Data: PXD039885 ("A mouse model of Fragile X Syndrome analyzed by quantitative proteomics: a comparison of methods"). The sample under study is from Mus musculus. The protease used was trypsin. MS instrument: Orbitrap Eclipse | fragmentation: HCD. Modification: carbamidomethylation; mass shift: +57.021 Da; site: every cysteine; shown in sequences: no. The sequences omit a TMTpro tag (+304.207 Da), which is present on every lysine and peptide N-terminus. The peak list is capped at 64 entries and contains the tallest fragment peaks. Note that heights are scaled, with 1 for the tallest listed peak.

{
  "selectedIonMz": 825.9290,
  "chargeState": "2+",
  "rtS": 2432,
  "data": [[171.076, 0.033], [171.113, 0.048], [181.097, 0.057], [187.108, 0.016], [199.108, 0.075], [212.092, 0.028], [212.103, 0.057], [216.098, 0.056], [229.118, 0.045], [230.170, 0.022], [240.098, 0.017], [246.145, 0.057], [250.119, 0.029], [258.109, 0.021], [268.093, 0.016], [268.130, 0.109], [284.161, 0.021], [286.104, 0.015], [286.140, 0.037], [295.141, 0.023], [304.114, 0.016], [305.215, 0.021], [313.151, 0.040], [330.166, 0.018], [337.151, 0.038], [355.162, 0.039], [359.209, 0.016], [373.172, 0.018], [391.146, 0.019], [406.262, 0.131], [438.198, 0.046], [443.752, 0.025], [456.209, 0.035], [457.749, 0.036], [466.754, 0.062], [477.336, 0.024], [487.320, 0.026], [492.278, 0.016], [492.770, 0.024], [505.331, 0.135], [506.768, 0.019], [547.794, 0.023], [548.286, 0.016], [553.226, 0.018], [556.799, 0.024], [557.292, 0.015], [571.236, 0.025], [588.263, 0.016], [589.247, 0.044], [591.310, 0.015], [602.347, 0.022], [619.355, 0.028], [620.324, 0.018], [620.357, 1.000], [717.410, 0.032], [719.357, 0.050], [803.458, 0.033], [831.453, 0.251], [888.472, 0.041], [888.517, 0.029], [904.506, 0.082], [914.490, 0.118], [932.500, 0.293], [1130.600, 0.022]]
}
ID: TVDPNTPTSSTNL, near certain
Explained intensity: 76%; Bonds covered: 8 of 12; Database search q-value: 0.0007; Taxon: Mus musculus; Observed mass: 1649.843 Da; Residues whose order the peaks leave open: P7-T8, S9-T11, N12-L13
What each peak is:
  246.145 y2
  719.357 y7
  406.262 b1
  505.331 b2
  620.357 b3
  717.410 b4
  831.453 b5
  932.500 b6
  1130.600 b8
  229.118 y2-NH3
  330.166 y3-NH3
  487.320 b2-H2O
  602.347 b3-H2O
  914.490 b6-H2O
  477.336 a2
  803.458 a5
  904.506 a6
  171.113 int. TP-CO
  181.097 int. TP-H2O
  199.108 int. TP
  212.103 int. PN
  216.098 int. NT
  268.130 int. PTS-H2O
  286.140 int. PTS
  295.141 int. PNT-H2O
  313.151 int. PNT
  373.172 int. PTSS
  588.263 int. PTSSTN
  305.215 whole tag